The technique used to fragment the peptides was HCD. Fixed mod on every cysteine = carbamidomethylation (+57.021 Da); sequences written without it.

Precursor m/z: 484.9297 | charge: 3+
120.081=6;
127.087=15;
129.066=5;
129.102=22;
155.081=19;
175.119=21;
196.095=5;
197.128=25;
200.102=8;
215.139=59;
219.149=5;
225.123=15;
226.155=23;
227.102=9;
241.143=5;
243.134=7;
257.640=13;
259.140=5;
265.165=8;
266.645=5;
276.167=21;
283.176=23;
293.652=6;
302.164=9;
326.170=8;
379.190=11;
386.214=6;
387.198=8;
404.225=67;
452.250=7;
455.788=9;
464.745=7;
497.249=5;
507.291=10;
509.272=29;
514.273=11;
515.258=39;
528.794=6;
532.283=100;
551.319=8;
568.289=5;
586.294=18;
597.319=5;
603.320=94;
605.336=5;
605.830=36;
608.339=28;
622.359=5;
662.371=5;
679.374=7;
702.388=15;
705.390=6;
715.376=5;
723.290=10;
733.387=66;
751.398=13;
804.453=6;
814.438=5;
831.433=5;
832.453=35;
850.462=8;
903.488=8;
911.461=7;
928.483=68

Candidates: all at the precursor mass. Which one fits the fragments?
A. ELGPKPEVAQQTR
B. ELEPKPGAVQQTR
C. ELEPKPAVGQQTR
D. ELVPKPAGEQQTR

A, i.e. ELGPKPEVAQQTR.

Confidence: 0.99
Assigned peaks: 127.087 = internal-GP-CO, 155.081 = internal-GP, 175.119 = y1, 200.102 = internal-AQ, 215.139 = a2, 225.123 = b2-H2O, 226.155 = internal-PK, 227.102 = internal-PE, 243.134 = b2, 257.640 = y4-H2O++, 259.140 = y2-NH3, 266.645 = y4++, 276.167 = y2, 283.176 = internal-GPK, 293.652 = y5-NH3++, 302.164 = y5++, 326.170 = internal-PEV, 386.214 = y3-H2O, 387.198 = y3-NH3, 404.225 = y3, 452.250 = b9-H2O++, 464.745 = y8++, 507.291 = b5-H2O, 514.273 = y4-H2O, 515.258 = y4-NH3, 528.794 = y9++, 532.283 = y4, 551.319 = internal-PKPEV, 586.294 = y5-NH3, 597.319 = y11-NH3++, 603.320 = y5, 605.830 = y11++, 622.359 = b6, 662.371 = y12++, 702.388 = y6, 733.387 = b7-H2O, 751.398 = b7, 831.433 = y7, 832.453 = b8-H2O, 850.462 = b8, 903.488 = b9-H2O, 911.461 = y8-NH3, 928.483 = y8